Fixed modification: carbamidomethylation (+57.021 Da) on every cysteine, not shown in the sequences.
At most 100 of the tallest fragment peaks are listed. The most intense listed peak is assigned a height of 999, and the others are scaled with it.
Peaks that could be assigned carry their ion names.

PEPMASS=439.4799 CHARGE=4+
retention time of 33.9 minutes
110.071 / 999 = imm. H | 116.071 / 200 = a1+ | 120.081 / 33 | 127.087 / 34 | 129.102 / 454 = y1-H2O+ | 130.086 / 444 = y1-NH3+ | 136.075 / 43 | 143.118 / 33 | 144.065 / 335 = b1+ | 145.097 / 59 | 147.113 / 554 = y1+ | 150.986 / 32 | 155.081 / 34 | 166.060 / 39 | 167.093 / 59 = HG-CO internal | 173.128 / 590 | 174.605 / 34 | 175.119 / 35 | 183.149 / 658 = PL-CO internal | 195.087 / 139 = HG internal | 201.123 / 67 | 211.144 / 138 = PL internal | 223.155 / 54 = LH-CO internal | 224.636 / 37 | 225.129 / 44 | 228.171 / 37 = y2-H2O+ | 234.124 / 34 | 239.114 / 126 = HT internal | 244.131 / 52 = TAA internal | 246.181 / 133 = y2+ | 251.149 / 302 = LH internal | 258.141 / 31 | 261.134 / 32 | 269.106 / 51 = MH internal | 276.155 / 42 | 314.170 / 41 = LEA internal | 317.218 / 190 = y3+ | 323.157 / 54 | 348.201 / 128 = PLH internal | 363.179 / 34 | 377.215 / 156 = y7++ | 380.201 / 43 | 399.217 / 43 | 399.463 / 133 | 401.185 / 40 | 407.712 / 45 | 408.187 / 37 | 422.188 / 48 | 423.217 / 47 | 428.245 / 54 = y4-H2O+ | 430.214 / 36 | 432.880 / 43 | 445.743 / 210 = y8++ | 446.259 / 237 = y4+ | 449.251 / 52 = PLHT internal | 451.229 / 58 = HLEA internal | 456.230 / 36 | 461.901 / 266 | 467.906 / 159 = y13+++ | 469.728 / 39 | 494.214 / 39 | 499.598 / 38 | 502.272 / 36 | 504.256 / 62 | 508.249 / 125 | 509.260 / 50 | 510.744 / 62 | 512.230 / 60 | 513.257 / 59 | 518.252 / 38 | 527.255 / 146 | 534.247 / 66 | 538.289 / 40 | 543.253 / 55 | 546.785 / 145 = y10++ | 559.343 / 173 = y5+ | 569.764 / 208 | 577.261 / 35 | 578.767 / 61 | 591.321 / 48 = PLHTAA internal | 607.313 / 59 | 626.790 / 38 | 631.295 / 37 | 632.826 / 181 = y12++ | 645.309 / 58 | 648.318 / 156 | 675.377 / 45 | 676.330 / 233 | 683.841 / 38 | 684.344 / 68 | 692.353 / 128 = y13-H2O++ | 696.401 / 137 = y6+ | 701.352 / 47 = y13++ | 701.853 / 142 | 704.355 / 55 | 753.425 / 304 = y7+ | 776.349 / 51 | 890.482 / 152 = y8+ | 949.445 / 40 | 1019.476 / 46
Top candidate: [Acetyl]-TPLHTAAMHGHLEAVK - near certain
Modifications: acetylation on the N-terminus; Calculated monoisotopic mass: 1753.8934 Da; Intensity explained: 62%; Bonds covered: 12 of 15; From protein: Ankyrin repeat domain-containing protein 16 (ANKRD16, Q6P6B7); Location: 173-188; Protein's organism: Homo sapiens

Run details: The sample analysed here came from Homo sapiens. The proteins were cleaved with trypsin. The peptide ions were fragmented by HCD.